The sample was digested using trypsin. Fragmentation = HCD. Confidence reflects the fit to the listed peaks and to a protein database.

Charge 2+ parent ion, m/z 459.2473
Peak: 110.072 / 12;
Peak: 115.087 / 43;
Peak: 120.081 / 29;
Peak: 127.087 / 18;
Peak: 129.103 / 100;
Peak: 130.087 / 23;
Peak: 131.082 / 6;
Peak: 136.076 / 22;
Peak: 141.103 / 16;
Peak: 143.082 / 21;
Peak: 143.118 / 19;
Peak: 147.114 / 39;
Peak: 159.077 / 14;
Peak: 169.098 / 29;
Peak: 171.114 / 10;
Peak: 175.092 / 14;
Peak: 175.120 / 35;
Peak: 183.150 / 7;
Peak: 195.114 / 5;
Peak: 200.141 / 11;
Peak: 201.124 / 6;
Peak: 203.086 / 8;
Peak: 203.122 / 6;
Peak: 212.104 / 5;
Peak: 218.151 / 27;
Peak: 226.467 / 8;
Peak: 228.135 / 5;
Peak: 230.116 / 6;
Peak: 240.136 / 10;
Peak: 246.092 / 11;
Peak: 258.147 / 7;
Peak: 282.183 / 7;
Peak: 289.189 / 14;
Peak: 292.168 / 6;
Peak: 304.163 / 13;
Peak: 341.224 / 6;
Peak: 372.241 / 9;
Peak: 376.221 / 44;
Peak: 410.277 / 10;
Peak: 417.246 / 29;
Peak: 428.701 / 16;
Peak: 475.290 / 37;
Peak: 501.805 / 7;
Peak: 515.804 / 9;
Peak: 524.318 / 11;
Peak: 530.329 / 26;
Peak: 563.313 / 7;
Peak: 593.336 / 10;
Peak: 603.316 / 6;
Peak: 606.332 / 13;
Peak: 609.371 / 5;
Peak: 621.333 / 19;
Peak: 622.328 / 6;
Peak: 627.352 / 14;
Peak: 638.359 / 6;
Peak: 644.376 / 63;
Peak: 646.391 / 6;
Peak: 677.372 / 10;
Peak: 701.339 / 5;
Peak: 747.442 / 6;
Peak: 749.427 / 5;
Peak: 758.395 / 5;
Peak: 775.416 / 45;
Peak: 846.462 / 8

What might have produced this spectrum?
AAMNLLER
Match confidence: 99%

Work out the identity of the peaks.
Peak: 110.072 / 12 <unknown>;
Peak: 115.087 / 43 <a2>;
Peak: 120.081 / 29 <unknown>;
Peak: 127.087 / 18 <unknown>;
Peak: 129.103 / 100 <unknown>;
Peak: 130.087 / 23 <unknown>;
Peak: 131.082 / 6 <unknown>;
Peak: 136.076 / 22 <unknown>;
Peak: 141.103 / 16 <unknown>;
Peak: 143.082 / 21 <b2>;
Peak: 143.118 / 19 <unknown>;
Peak: 147.114 / 39 <unknown>;
Peak: 159.077 / 14 <unknown>;
Peak: 169.098 / 29 <unknown>;
Peak: 171.114 / 10 <unknown>;
Peak: 175.092 / 14 <unknown>;
Peak: 175.120 / 35 <y1>;
Peak: 183.150 / 7 <unknown>;
Peak: 195.114 / 5 <unknown>;
Peak: 200.141 / 11 <unknown>;
Peak: 201.124 / 6 <unknown>;
Peak: 203.086 / 8 <unknown>;
Peak: 203.122 / 6 <unknown>;
Peak: 212.104 / 5 <unknown>;
Peak: 218.151 / 27 <unknown>;
Peak: 226.467 / 8 <unknown>;
Peak: 228.135 / 5 <unknown>;
Peak: 230.116 / 6 <unknown>;
Peak: 240.136 / 10 <unknown>;
Peak: 246.092 / 11 <unknown>;
Peak: 258.147 / 7 <unknown>;
Peak: 282.183 / 7 <unknown>;
Peak: 289.189 / 14 <unknown>;
Peak: 292.168 / 6 <unknown>;
Peak: 304.163 / 13 <y2>;
Peak: 341.224 / 6 <unknown>;
Peak: 372.241 / 9 <unknown>;
Peak: 376.221 / 44 <unknown>;
Peak: 410.277 / 10 <unknown>;
Peak: 417.246 / 29 <y3>;
Peak: 428.701 / 16 <unknown>;
Peak: 475.290 / 37 <unknown>;
Peak: 501.805 / 7 <unknown>;
Peak: 515.804 / 9 <unknown>;
Peak: 524.318 / 11 <unknown>;
Peak: 530.329 / 26 <y4>;
Peak: 563.313 / 7 <unknown>;
Peak: 593.336 / 10 <unknown>;
Peak: 603.316 / 6 <unknown>;
Peak: 606.332 / 13 <unknown>;
Peak: 609.371 / 5 <unknown>;
Peak: 621.333 / 19 <unknown>;
Peak: 622.328 / 6 <unknown>;
Peak: 627.352 / 14 <y5-NH3>;
Peak: 638.359 / 6 <unknown>;
Peak: 644.376 / 63 <y5>;
Peak: 646.391 / 6 <unknown>;
Peak: 677.372 / 10 <unknown>;
Peak: 701.339 / 5 <unknown>;
Peak: 747.442 / 6 <unknown>;
Peak: 749.427 / 5 <unknown>;
Peak: 758.395 / 5 <y6-NH3>;
Peak: 775.416 / 45 <y6>;
Peak: 846.462 / 8 <y7>

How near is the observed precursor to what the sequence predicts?
Theoretical m/z 459.2473; mass error 0.0 ppm.

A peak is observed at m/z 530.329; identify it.
The peak at m/z 530.329 is the ion y4, which here means the last 4 residues (LLER), charge 1+.

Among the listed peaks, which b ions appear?
b2.